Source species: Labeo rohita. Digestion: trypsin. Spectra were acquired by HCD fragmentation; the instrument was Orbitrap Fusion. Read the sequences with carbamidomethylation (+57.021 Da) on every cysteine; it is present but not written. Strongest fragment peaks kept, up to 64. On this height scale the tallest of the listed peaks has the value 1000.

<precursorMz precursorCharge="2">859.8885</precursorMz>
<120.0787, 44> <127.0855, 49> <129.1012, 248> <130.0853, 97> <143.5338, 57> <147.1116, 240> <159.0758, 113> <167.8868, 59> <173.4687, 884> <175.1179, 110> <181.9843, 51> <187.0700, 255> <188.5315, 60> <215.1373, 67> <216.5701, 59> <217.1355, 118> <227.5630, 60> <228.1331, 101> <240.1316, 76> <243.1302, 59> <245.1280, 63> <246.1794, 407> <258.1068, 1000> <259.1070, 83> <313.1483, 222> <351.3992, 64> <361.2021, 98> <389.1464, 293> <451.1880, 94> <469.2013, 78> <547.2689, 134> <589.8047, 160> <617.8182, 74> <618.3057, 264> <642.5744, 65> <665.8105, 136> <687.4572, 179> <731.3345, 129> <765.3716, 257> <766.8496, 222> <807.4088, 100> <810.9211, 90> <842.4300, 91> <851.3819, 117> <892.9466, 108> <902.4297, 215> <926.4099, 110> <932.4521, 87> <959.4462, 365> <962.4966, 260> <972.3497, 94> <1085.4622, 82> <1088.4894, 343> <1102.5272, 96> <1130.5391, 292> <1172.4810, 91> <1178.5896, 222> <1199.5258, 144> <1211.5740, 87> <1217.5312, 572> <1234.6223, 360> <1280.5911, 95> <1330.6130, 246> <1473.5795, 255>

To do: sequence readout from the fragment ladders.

The 2+ precursor ion, m/z 859.8885, has neutral mass 1717.762 Da.

Take water plus a proton (19.018) as the start and read the y series from the C-terminus:
y1 147.1116: +128.0938 = K
y2 246.1794: +99.0678 = V
y3 361.2021: +115.0227 = D
y 547.2689: +186.0668 = perhaps W, or A + D, or E + G (order unknown)
y 618.3057: +71.0368 = A
y 765.3716: +147.0659 = F
y 902.4297: +137.0581 = H
y 959.4462: +57.0165 = G
y 1088.4894: +129.0432 = E
y 1217.5312: +129.0418 = E
y 1330.6130: +113.0818 = L/I
Going from the last y ion to the whole peptide (MH+): 388.16 = a gap, left open

b ladder from the N-terminus, baseline proton = 1.007:
b 187.0700: +186.0627 = perhaps W, or A + D, or E + G (order unknown)
b 258.1068: +71.0368 = A
b 389.1464: +131.0396 = M
b 1473.5795: +1084.4331 = a gap, left open
From: last b ion; to: whole peptide (MH+ - H2O); difference: 227.18 = perhaps K + V (order unknown)

Combined: (186.0627 Da)AMLEEGHFA(186.0668 Da)DVK. These steps give only the mass of each gap. L = Leu or Ile.

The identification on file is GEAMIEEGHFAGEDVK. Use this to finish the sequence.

186.0627: GE, 186.064 by calculation
186.0668: GE, 186.064 by calculation
Calculated mass 1717.762 Da; observed 1717.762 Da.

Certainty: 99%
Peak assignments: 120.0787 (Imm-F), 129.1012 (y1-H2O), 130.0853 (y1-NH3), 147.1116 (y1), 159.0758 (a2), 187.0700 (b2), 215.1373 (internal IE-CO), 217.1355 (internal MI-CO), 243.1302 (internal IE), 245.1280 (internal MI), 246.1794 (y2), 258.1068 (b3), 361.2021 (y3), 389.1464 (b4), 547.2689 (y5), 618.3057 (y6), 665.8105 (y12 2+), 731.3345 (y13 2+), 765.3716 (y7), 766.8496 (y14 2+), 902.4297 (y8), 959.4462 (y9), 1088.4894 (y10), 1172.4810 (b11), 1199.5258 (y11-H2O), 1217.5312 (y11), 1330.6130 (y12), 1473.5795 (b14)